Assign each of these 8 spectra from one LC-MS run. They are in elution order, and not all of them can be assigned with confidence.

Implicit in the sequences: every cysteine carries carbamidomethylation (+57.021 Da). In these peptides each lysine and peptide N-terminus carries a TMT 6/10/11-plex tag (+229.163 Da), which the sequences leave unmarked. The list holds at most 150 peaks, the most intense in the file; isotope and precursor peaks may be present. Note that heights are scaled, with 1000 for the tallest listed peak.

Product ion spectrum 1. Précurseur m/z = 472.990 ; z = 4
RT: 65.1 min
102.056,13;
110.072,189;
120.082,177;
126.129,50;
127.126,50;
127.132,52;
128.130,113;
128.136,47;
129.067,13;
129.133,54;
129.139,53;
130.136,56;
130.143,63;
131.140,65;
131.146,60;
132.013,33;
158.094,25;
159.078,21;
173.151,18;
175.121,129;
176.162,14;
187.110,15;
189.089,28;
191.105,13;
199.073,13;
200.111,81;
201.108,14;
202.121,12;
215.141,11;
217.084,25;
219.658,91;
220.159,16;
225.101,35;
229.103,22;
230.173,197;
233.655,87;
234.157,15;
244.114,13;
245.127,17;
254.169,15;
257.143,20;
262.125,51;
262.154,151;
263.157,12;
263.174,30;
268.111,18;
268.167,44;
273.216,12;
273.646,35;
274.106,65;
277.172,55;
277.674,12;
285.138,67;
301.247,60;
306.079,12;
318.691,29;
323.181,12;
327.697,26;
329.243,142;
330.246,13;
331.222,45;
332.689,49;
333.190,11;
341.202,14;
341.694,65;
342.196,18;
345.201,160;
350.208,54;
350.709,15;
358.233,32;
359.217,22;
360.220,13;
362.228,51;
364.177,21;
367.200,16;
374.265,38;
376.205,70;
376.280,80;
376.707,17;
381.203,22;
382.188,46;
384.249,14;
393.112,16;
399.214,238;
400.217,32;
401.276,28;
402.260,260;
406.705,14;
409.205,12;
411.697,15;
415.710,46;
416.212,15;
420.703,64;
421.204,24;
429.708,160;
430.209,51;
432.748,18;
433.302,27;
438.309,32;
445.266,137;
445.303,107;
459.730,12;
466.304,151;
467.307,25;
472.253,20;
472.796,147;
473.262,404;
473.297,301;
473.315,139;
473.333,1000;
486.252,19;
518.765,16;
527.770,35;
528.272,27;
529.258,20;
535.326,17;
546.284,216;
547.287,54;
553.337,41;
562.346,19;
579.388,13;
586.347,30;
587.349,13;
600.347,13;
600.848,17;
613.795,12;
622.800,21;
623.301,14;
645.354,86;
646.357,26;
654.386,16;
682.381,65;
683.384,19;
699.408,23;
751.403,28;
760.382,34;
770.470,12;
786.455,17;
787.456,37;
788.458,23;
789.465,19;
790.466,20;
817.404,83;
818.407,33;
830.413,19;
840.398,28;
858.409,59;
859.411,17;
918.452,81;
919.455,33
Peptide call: unidentified

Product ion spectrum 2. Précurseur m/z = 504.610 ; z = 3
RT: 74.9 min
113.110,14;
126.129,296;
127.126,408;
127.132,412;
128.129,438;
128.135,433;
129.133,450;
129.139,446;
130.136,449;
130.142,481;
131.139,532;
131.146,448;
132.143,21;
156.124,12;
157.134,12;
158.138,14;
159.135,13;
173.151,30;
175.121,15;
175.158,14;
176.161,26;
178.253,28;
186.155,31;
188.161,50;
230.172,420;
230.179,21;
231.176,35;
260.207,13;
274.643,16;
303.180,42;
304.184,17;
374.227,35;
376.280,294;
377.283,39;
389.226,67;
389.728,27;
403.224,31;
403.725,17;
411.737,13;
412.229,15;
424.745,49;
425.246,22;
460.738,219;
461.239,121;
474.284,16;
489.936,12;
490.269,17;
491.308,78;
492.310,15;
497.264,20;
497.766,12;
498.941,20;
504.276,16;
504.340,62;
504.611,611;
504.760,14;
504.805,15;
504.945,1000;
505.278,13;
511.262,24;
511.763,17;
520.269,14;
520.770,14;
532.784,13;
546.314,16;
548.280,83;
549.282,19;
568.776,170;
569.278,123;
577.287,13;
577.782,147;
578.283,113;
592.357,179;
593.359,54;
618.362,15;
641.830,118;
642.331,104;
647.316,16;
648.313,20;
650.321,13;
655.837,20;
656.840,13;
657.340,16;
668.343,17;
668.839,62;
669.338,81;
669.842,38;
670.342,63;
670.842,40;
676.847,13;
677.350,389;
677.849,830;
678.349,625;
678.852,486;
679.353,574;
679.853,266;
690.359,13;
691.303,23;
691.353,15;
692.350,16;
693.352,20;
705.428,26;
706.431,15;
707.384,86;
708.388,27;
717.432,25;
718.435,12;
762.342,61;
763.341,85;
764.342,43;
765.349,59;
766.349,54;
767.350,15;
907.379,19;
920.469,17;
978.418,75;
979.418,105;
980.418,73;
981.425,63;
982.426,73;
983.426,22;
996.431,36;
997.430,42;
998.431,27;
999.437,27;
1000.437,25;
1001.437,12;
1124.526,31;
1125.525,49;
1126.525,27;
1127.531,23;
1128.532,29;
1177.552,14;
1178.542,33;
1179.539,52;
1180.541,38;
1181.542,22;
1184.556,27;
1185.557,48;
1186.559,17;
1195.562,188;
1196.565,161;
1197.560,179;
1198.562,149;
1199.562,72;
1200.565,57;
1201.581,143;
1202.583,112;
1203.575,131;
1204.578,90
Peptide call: W[Dioxidation]EIETDTK, 0.25; else W[Dioxidation]EIETTDK, 0.10
The peaks leave doubt about the order of one residue pair.
What each peak is under the best match:
ion	m/z
precursor+++ 13C	504.945
precursor+++	504.611
reporter	131.139
reporter	130.142
reporter	129.133
reporter	130.136
reporter	131.146
reporter	129.139
reporter	128.129
reporter	128.135
intact tag	230.172
reporter	127.132
reporter	127.126
reporter	126.129
y1	376.280
y3	592.357
y3 13C	593.359
y1 13C	377.283
intact tag 13C	231.176
reporter 13C	132.143
precursor-NH3+++	498.941
b5	920.469
y7++	532.784
precursor+++ 13C2	505.278
b2	577.287

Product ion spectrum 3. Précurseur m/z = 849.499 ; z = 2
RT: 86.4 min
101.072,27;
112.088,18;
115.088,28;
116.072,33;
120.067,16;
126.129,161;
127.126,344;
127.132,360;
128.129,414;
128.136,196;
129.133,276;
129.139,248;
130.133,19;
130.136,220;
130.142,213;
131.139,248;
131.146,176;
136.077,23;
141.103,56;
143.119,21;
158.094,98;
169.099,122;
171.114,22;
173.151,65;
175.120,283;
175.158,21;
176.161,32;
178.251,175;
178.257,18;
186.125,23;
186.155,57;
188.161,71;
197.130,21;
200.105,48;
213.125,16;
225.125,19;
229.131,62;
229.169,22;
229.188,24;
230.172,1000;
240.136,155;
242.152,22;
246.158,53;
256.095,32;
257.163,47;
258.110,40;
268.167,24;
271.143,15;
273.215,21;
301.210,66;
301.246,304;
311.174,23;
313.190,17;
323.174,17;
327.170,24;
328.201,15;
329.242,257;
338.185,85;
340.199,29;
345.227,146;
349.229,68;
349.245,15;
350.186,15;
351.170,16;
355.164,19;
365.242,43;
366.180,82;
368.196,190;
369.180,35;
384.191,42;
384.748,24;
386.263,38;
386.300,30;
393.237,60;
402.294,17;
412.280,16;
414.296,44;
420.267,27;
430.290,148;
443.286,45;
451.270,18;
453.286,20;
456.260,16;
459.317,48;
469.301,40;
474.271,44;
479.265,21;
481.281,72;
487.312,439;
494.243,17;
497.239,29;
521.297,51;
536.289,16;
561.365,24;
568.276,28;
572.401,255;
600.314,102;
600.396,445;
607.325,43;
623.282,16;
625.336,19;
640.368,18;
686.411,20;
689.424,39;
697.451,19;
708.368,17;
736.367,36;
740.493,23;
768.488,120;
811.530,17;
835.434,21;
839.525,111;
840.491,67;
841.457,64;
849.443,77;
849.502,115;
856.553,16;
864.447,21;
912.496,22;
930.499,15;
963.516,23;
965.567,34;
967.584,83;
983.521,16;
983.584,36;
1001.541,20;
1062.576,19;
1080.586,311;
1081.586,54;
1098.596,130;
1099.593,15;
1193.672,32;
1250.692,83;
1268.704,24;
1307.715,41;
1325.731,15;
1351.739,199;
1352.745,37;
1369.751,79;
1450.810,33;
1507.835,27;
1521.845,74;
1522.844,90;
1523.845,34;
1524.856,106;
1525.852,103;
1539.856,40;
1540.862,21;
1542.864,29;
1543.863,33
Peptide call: no confident match

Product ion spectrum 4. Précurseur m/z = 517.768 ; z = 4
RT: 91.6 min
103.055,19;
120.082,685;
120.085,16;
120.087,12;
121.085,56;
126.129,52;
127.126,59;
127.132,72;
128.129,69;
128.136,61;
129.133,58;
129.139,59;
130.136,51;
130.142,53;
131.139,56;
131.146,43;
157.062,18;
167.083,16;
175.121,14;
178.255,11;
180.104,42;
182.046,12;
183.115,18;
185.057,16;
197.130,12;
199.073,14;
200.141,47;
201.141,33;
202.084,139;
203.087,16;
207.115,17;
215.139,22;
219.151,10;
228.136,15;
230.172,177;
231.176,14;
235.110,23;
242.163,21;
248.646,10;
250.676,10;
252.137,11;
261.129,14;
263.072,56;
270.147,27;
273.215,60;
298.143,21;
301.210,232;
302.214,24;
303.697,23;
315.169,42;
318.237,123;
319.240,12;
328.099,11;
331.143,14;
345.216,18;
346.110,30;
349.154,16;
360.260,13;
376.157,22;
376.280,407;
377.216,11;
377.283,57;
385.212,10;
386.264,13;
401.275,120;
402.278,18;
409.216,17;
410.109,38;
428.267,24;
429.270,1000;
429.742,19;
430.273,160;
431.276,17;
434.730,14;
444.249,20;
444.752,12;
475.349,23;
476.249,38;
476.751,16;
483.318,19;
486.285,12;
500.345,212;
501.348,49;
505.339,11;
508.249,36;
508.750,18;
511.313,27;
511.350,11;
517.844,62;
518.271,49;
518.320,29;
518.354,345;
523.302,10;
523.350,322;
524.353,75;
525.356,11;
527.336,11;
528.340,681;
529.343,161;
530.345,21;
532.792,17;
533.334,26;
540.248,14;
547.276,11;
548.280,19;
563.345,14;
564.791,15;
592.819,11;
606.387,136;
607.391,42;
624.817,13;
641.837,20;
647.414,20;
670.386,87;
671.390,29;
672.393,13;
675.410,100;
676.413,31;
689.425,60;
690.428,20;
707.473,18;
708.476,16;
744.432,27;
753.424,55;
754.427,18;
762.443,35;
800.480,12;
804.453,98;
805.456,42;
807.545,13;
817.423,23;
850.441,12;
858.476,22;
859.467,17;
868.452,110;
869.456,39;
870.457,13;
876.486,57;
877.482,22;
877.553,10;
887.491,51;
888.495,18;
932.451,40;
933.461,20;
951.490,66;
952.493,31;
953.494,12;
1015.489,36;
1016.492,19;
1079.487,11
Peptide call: AQVFSNIM[Oxidation]DMM[Dioxidation]FK, 0.55; else AQVFSNIM[Oxidation]DM[Dioxidation]MFK, 0.30
The fragments leave the site open.
Protein: Electron-transferring-flavoprotein dehydrogenase (Dhaf_2774, B8FX79) | Protein positions: 399-411 | Protein's organism: Desulfitobacterium hafniense
What each peak is under the best match:
ion	m/z
b2	429.270
imm. F	120.082
b3	528.340
y1	376.280
y2	523.350
b1	301.210
a3	500.345
intact tag	230.172
b3 13C	529.343
b2 13C	430.273
int SN	202.084
a2	401.275
b4	675.410
y2 13C	524.353
reporter	127.132
reporter	128.129
reporter	128.136
a1	273.215
reporter	127.126
reporter	129.139
reporter	129.133
b6	876.486
y1 13C	377.283
int M[Oxidation]D	263.072
reporter	131.139
imm. F 13C	121.085
reporter	130.142
reporter	126.129
reporter	130.136
a3 13C	501.348
int QV-CO	200.141
reporter	131.146
int SNI	315.169
y5	932.451
int DMM[Dioxidation]	410.109
y6-CH4SO	1015.489
y6-CH4SO++	508.249
b5	762.443
b4 13C	676.413
b5-H2O	744.432
b3-NH3	511.313
b1 13C	302.214
y4	817.423
int FS	235.110
b6 13C	877.482
int IM[Oxidation]D	376.157
b6-H2O	858.476
b3 13C2	530.345
a4	647.414
y5 13C	933.461
y6-CH4SO 13C	1016.492
y6-CH4SO++ 13C	508.750
a2 13C	402.278
b6-NH3	859.467
int FS-CO	207.115
b2 13C2	431.276
y4++	409.216
int FSN	349.154
int SN 13C	203.087
int QV	228.136
intact tag 13C	231.176
int IM[Oxidation]	261.129
y6++	540.248
int FSN-H2O	331.143
y6	1079.487
y2 13C2	525.356
y2-H2O	505.339

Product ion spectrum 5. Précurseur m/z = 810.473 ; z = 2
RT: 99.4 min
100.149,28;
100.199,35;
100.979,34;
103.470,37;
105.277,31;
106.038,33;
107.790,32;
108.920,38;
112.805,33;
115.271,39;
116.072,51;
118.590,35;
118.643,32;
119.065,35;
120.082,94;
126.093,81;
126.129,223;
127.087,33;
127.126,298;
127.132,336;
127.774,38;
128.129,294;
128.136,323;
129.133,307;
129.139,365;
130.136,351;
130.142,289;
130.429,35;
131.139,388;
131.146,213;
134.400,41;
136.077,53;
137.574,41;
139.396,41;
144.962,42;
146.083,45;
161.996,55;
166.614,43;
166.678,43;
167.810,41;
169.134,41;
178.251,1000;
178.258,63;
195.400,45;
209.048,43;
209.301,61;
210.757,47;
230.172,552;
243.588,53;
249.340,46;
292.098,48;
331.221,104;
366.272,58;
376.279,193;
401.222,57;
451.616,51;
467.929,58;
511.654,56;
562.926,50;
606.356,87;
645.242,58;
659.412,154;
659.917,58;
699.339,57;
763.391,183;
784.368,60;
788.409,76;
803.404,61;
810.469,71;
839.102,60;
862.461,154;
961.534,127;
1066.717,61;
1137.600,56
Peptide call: AM[Dioxidation]GIEVVPWK, 0.40
What each peak is:
ion	m/z
intact tag	230.172
reporter	131.139
reporter	129.139
reporter	130.136
reporter	127.132
reporter	128.136
reporter	129.133
reporter	127.126
reporter	128.129
reporter	130.142
reporter	126.129
reporter	131.146
y1	376.279
b5	763.391
b6	862.461
y3	659.412
b7	961.534
precursor++	810.469

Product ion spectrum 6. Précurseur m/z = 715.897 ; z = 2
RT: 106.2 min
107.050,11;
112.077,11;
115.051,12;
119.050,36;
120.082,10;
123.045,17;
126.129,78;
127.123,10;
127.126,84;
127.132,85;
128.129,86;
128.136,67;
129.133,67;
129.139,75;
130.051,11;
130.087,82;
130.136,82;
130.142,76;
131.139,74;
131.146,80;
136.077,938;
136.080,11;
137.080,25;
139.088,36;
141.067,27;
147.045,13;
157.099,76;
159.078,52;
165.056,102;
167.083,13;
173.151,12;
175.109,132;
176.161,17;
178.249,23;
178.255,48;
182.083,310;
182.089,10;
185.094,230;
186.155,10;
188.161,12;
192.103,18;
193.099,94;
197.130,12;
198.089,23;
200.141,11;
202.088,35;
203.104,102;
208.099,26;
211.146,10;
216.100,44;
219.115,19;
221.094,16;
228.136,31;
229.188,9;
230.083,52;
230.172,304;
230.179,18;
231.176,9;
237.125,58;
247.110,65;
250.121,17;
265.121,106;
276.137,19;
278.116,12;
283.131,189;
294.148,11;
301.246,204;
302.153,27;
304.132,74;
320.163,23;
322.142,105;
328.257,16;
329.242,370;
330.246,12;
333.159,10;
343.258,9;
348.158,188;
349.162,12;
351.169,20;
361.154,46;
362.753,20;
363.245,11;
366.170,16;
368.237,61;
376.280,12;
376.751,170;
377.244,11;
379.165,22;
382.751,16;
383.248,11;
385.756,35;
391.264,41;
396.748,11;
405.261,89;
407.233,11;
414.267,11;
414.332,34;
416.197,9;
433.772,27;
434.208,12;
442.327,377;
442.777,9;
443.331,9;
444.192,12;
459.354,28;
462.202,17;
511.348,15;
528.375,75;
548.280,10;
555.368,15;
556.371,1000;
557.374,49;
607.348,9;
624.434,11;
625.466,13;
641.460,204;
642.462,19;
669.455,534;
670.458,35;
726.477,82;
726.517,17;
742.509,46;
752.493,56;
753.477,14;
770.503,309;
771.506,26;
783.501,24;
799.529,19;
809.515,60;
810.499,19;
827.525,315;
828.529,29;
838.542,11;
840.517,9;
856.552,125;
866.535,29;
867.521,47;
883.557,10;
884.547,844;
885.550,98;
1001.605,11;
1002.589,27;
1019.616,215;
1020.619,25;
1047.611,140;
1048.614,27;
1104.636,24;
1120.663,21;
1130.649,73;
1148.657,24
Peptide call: VLNLTGGYTTY, 0.99
PTMs: only the fixed ones | Formula: C63[13C]4H104N13[15N]O20 | Calculated monoisotopic mass: 1429.7656 Da | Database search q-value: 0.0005 | Protein: FAD-dependent pyridine nucleotide-disulphide oxidoreductase (Dhaf_1505, B8FP32) | Protein positions: 531-541 | Protein's organism: Desulfitobacterium hafniense | Order taken from the database: none
What each peak is:
ion	m/z
b3	556.371
imm. Y	136.077
b7	884.547
b4	669.455
b2	442.327
b1	329.242
b6	827.525
y1	182.083
b5	770.503
intact tag	230.172
int TT-H2O	185.094
a8	1019.616
a1	301.246
a4	641.460
y2	283.131
b8	1047.611
int TT-CO	175.109
a7	856.552
y2-H2O	265.121
int GYT	322.142
int TT	203.104
b7 13C	885.550
int GY-CO	193.099
reporter	128.129
reporter	127.132
reporter	127.126
reporter	130.136
reporter	131.146
reporter	126.129
reporter	130.142
a3	528.375
reporter	129.139
reporter	131.139
int GYT-H2O	304.132
b9-H2O	1130.649
reporter	128.136
reporter	129.133
b6-H2O	809.515
b5-H2O	752.493
int TG	159.078
b3 13C	557.374
b7-NH3	867.521
a5	742.509
int TGG	216.100
b4 13C	670.458
a2	414.332
int LN	228.136
b6 13C	828.529
b7-H2O	866.535
int TG-H2O	141.067
b8 13C	1048.614
b5 13C	771.506
a8 13C	1020.619
imm. Y 13C	137.080
b9	1148.657
int TGG-H2O	198.089
int TGGY	379.165
a9	1120.663
b6-NH3	810.499
a6	799.529
a4 13C	642.462
int GY	221.094
y3-H2O	366.170
b5-NH3	753.477
int GGY	278.116
b1 13C	330.246
int GG	115.051
int LN-CO	200.141
reporter	127.123
intact tag 13C	231.176
b2 13C	443.331

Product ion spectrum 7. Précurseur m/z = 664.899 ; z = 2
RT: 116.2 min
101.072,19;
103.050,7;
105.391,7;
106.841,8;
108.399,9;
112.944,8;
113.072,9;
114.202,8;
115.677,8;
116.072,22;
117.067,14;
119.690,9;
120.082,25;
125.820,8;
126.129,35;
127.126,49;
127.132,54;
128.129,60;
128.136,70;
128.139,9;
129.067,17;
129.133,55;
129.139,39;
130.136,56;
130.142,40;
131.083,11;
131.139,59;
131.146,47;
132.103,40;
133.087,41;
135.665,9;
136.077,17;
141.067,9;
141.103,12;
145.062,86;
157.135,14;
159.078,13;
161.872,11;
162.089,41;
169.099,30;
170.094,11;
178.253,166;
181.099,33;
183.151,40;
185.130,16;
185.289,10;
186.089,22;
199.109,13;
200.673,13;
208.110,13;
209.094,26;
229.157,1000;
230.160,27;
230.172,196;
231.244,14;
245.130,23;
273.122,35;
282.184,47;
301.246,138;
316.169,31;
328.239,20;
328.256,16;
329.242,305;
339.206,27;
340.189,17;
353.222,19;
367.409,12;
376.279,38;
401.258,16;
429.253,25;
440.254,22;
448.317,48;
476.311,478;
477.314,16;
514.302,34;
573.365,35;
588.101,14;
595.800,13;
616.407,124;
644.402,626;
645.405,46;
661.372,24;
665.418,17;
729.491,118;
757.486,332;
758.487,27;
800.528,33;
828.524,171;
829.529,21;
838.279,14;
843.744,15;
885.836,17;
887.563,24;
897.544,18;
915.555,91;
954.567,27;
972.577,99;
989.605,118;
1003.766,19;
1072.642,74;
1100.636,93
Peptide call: VFPALASGQPL, 0.99
PTMs: only the fixed ones | Formula: C60[13C]4H102N13[15N]O16 | Calculated monoisotopic mass: 1327.7703 Da | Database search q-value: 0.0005 | Protein: Glycosyl transferase group 1 (Dhaf_4499, B8FWK2) | Protein positions: 320-330 | Protein's organism: Desulfitobacterium hafniense | Order taken from the database: none
What each peak is:
ion	m/z
y2	229.157
b4	644.402
b2	476.311
b5	757.486
b1	329.242
intact tag	230.172
b6	828.524
a1	301.246
a4	616.407
a5	729.491
b8	972.577
b9	1100.636
b7	915.555
int SG	145.062
a9	1072.642
reporter	128.136
reporter	128.129
reporter	131.139
reporter	130.136
reporter	129.133
reporter	127.132
reporter	127.126
a2	448.317
int PAL	282.184
reporter	131.146
b4 13C	645.405
reporter	130.142
y1	132.103
reporter	129.139
reporter	126.129
b3	573.365
int SGQ	273.122
a6	800.528
int FPA	316.169
int PA	169.099
y2 13C	230.160
y3-H2O	339.206
b5 13C	758.487
b8-H2O	954.567
int FPAL	429.253
imm. F	120.082
a7	887.563
int FP	245.130
int PALAS	440.254
int GQ	186.089
b6 13C	829.529
imm. Q	101.072
int PALA	353.222
b7-H2O	897.544
y3-NH3	340.189
int AL	185.130
b2 13C	477.314
int SG-CO	117.067
int AL-CO	157.135
int AS	159.078
int PA-CO	141.103
int AS-CO	131.083
reporter	128.139
int AS-H2O	141.067

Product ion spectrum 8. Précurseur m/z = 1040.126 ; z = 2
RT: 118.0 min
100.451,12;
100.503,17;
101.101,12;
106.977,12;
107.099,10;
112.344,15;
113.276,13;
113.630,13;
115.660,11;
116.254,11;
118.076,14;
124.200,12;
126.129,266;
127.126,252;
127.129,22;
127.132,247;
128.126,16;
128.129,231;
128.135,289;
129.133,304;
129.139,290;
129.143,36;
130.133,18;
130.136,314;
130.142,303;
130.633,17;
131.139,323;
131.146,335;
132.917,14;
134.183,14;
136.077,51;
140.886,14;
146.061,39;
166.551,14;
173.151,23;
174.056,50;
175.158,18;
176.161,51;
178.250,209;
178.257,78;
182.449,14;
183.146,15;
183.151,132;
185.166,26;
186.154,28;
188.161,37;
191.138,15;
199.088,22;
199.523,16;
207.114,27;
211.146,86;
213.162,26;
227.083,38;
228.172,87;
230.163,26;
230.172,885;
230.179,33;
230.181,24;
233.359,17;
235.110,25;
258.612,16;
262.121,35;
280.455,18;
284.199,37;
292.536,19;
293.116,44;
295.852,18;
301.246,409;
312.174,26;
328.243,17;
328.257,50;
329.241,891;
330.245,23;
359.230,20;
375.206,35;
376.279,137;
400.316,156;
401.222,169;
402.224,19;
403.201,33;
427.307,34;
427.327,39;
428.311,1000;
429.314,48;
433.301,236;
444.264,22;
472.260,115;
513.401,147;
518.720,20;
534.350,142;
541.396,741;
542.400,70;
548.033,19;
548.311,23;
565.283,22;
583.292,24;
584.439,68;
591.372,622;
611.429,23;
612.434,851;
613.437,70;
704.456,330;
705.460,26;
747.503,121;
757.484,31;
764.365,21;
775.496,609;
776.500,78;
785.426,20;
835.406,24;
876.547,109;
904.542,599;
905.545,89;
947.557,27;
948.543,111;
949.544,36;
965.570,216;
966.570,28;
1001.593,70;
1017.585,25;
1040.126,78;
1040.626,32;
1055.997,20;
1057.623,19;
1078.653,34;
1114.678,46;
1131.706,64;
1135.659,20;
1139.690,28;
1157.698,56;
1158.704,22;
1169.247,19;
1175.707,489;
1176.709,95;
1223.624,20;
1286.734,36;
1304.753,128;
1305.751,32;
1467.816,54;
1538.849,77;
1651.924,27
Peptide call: VVIAYEPIW[Trp->Kynurenin]AIGTGK, 0.90
PTMs: oxidation to kynurenine on W9 | Formula: C93[13C]8H161N19[15N]2O25 | Calculated monoisotopic mass: 2078.2182 Da | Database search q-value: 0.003 | Protein: Triosephosphate isomerase (tpiA, B8FXW1) | Protein positions: 164-178 | Protein's organism: Desulfitobacterium hafniense | Order taken from the database: none
What each peak is:
ion	m/z
b2	428.311
b1	329.241
intact tag	230.172
b4	612.434
b3	541.396
y4	591.372
b5	775.496
b6	904.542
y9	1175.707
a1	301.246
reporter	131.146
y5	704.456
reporter	131.139
reporter	130.136
reporter	129.133
reporter	130.142
reporter	129.139
reporter	128.135
reporter	126.129
reporter	127.126
reporter	127.132
y2	433.301
reporter	128.129
y7	965.570
int PIW[Trp->Kynurenin]	401.222
a2	400.316
a3	513.401
y3	534.350
y1	376.279
int PI-CO	183.151
b9	1304.753
a5	747.503
int PIW[Trp->Kynurenin]A	472.260
y7-NH3	948.543
a6	876.547
y9 13C	1176.709
b6 13C	905.545
int PI	211.146
b5 13C	776.500
precursor++	1040.126
y12	1538.849
b7	1001.593
b4 13C	613.437
b3 13C	542.400
a4	584.439
y9-H2O	1157.698
y11	1467.816
imm. Y	136.077
b2 13C	429.314
b8	1114.678
int YE	293.116
int VIA	284.199
y7-NH3 13C	949.544
b9-H2O	1286.734
reporter	129.143
int IW[Trp->Kynurenin]A	375.206
int W[Trp->Kynurenin]A	262.121
y8	1078.653
precursor++ 13C	1040.626
b9 13C	1305.751
b5-H2O	757.484
y7 13C	966.570
y7-H2O	947.557
int AY-CO	207.114
int VI-CO	185.166
int VI	213.162
y5 13C	705.460
int AY	235.110
b1 13C	330.245
reporter	127.129
y9-H2O 13C	1158.704
int PIW[Trp->Kynurenin] 13C	402.224
reporter	130.133
reporter	128.126

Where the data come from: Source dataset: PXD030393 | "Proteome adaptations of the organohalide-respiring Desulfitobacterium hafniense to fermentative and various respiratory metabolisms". Biological source: Desulfitobacterium hafniense DCB-2. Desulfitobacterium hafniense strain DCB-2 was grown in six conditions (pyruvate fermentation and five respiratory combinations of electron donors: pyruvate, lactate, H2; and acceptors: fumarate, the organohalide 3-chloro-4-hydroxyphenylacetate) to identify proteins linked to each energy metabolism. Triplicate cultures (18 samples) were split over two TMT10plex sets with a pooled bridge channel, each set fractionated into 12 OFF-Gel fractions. Recorded for this sample: strain: DCB-2; material: cells; extract: OFF-Gel peptide fraction; fraction: 07. Peptides were generated by digestion with trypsin. Spectra were acquired by HCD fragmentation; the instrument was Orbitrap Fusion Lumos.